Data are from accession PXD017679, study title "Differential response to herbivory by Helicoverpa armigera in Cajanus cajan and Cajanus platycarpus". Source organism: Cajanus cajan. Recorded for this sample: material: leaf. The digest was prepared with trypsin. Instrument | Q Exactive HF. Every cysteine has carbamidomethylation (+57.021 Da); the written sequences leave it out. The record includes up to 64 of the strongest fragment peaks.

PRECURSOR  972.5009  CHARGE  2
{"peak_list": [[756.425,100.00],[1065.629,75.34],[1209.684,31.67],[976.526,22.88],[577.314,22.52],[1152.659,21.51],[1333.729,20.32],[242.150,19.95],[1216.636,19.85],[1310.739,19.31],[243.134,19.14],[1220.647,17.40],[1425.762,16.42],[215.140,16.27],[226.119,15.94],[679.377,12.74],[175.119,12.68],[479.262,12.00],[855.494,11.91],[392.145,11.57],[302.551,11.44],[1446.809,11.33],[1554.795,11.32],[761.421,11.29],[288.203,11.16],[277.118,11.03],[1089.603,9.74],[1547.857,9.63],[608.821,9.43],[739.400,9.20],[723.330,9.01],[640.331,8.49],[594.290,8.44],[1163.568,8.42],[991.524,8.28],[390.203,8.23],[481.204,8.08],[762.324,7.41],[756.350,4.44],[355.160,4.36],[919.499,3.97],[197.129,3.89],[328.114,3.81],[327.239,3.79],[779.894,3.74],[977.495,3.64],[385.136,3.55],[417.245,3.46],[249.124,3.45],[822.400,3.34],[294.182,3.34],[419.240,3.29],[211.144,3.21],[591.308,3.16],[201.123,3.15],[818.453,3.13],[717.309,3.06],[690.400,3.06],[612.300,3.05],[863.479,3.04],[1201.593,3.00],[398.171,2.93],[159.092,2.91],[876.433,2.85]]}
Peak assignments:
175.119 → y1
197.129 → internal VP
211.144 → internal PL
215.140 → a2
243.134 → b2
249.124 → internal FE-28
277.118 → internal FE
288.203 → y2
390.203 → b3
392.145 → internal FED
417.245 → y3
717.309 → b6-18
739.400 → y6-17
756.425 → y6
855.494 → y7
1065.629 → y9
1152.659 → y10
1209.684 → y11
1310.739 → y12
1425.762 → y13
1554.795 → y14
Top hit: ELFEDTGSPLVPLEELR
Conf.: near certain, 99%
Modified residues: none; Molecular formula: C87H138N20O30; Theoretical neutral mass: 1942.9888 Da; Precursor mass error: -0.8 ppm; Organism: Cajanus cajan; Precursor neutral mass: 1942.987 Da